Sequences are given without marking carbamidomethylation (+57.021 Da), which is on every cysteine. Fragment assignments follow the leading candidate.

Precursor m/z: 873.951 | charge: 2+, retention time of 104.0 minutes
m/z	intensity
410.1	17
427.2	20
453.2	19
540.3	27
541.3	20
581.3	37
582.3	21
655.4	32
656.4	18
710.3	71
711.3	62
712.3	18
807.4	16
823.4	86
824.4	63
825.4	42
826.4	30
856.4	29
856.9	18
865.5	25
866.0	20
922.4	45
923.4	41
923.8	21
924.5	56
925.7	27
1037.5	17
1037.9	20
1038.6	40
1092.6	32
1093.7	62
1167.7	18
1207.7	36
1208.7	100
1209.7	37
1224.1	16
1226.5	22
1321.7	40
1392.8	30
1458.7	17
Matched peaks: [(453.2, "y3 +YDR"), (581.3, "y4 +Q"), (710.3, "y5 +E"), (823.4, "y6 +I"), (922.4, "y7 +V"), (1092.6, "y9 +GL"), (1207.7, "y10 +D"), (427.2, "b5"), (540.3, "b6 +I"), (655.4, "b7 +D"), (924.5, "b10 +GLV"), (1037.5, "b11 +I"), (410.1, "b5-NH3"), (807.4, "b9-H2O"), (656.4, "b7 iso1"), (925.7, "b10 iso1")]
Best hit: GGLQAIDGLVIEQYDR (99%)
Mods: none | Chemical formula: C76H123N21O26 | Explained intensity: 41% | Cleavages seen: 8 of 15 | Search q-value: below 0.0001 | Protein match: Branched-chain-amino-acid transaminase (AB1Y20_015676, A0AB34K0Y0) | Protein positions: 175-190 | Species: Prymnesium parvum | Observed mass: 1745.887 Da | Residues the ladder does not order: G1-A5, G8-L9, Y14-R16

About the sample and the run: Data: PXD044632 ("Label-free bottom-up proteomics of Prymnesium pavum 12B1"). Species: Prymnesium parvum. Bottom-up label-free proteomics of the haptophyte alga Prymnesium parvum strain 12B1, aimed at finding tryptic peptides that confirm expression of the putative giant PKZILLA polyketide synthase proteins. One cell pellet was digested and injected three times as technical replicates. The sample: strain: 12B1; material: lyophilized cell pellet; extract: tryptic peptides (urea/SDS lysate). Digestion was done with trypsin. Precursors were fragmented using CID; instrument: Orbitrap Fusion. MS2 resolution: low (0.5 m/z tolerance).